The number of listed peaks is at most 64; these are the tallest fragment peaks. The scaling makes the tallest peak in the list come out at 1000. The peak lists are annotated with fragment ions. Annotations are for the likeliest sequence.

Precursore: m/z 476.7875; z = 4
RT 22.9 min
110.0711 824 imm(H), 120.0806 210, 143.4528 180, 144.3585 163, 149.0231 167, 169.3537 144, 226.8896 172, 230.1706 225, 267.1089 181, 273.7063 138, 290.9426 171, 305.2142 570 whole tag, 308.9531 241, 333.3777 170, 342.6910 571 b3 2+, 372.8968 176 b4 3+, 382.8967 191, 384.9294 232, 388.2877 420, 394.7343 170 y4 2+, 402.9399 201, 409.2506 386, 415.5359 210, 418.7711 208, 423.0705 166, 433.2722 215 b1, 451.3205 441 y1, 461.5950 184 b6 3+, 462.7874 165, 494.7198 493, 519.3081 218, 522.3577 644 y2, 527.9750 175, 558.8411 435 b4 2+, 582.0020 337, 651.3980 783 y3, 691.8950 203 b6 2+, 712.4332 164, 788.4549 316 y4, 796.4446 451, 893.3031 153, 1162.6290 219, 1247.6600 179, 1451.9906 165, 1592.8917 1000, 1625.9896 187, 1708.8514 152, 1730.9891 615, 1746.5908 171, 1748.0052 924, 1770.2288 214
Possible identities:
1. [+304.2071]-QHNK[+304.2071]HEAK[+304.2071] (confidence 0.99)
Mods: a TMTpro tag on the N-terminus, a TMTpro tag on K4 and a TMTpro tag on K8 | Formula: C65[13C]21H141N19[15N]6O22 | Theoretical neutral mass: 1903.1210 Da | Mass error: -0.0 ppm | Bond coverage: 6 of 7 | Protein match: Vacuolar protein sorting-associated protein 16 homolog (Vps16, A6HQ90) | Residues: 766-773 | Organism: Rattus norvegicus | Order not shown by the fragments: H2-N3

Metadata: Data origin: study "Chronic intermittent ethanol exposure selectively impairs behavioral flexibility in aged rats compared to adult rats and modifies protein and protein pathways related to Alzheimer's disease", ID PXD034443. Derived from Rattus norvegicus. Enzymatic digestion was performed using trypsin. MS used: Q Exactive HF.